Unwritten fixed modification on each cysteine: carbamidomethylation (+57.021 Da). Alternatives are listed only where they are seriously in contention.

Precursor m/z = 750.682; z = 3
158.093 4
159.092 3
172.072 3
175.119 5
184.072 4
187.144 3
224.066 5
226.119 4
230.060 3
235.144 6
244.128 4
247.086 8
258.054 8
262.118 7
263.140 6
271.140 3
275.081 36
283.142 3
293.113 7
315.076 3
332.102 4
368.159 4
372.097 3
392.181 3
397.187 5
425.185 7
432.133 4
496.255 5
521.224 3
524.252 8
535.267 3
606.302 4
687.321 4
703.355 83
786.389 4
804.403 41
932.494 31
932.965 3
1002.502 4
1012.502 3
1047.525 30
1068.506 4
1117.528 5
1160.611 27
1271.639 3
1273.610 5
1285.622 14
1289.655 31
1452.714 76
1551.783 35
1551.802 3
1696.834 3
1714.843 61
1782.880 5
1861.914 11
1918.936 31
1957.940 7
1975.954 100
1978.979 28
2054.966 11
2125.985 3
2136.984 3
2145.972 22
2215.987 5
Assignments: {"158.09": "y1-NH3", "175.12": "y1", "235.14": "int. YV-CO", "244.13": "int. DK", "247.09": "a2", "258.05": "b2-NH3", "262.12": "int. GGF", "263.14": "int. YV", "275.08": "b2", "293.11": "int. YE", "315.08": "b3-NH3", "332.10": "b3", "368.16": "int. GFY", "372.10": "b4-NH3", "392.18": "int. VYE", "425.19": "int. GGFY", "521.22": "int. YELD", "535.27": "y4", "606.30": "y5", "703.36": "y6", "786.39": "y7-H2O", "804.40": "y7", "932.49": "y8", "1047.53": "y9", "1068.51": "y18++", "1160.61": "y10", "1271.64": "y11-H2O", "1289.66": "y11", "1452.71": "y12", "1551.78": "y13", "1696.83": "y14-H2O", "1714.84": "y14", "1861.91": "y15", "1918.94": "y16", "1957.94": "y17-H2O", "1975.95": "y17"}
Rank 1: NCGGFYVYELDKTPACSLR [99%]
Calculated monoisotopic mass: 2249.0245 Da
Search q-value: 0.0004
Taxon: Nematostella vectensis
Neutral mass: 2249.024 Da
Residues the ladder does not order: C16-L18

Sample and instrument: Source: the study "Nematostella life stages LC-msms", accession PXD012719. Species: Nematostella vectensis. Proteolysis was carried out with trypsin. Instrument of acquisition: Q Exactive. The software merged each recognised isotope cluster into one peak at charge 1.